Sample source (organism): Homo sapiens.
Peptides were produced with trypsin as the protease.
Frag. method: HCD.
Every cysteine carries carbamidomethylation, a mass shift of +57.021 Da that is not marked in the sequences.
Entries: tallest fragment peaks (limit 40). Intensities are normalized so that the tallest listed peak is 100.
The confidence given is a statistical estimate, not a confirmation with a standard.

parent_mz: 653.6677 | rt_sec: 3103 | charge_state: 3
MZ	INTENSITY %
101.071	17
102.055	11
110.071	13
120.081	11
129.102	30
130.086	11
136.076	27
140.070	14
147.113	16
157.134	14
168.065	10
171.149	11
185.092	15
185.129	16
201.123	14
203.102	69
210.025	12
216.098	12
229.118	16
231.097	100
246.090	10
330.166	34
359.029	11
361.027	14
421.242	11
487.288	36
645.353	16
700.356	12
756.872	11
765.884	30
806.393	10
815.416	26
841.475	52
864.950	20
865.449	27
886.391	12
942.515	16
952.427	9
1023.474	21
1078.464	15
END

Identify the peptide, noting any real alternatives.
TEVVMNSQQTPVGTPKDK (prob. 99%)

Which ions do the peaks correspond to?
* 101.071 = Q immonium
* 102.055 = E immonium
* 129.102 = y_1-H2O
* 130.086 = y_1-NH3
* 147.113 = y_1
* 201.123 = internal EV-CO
* 203.102 = a_2
* 216.098 = internal SQ
* 229.118 = internal EV
* 231.097 = b_2
* 246.090 = internal MN
* 330.166 = b_3
* 421.242 = y_8^2+
* 487.288 = y_4
* 645.353 = y_6
* 700.356 = y_13^2+
* 756.872 = y_14-H2O^2+
* 765.884 = y_14^2+
* 815.416 = y_15^2+
* 841.475 = y_8
* 864.950 = y_16^2+
* 865.449 = y_16^2+ isotope
* 942.515 = y_9

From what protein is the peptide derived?
Paralemmin-1 (PALM, O75781), residues 132 to 149.

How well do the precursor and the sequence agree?
Taking 653.6666 as the calculated m/z, the error equals +1.7 ppm.

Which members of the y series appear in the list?
y1, y4, y6, y8, y9, y13, y14, y15 and y16.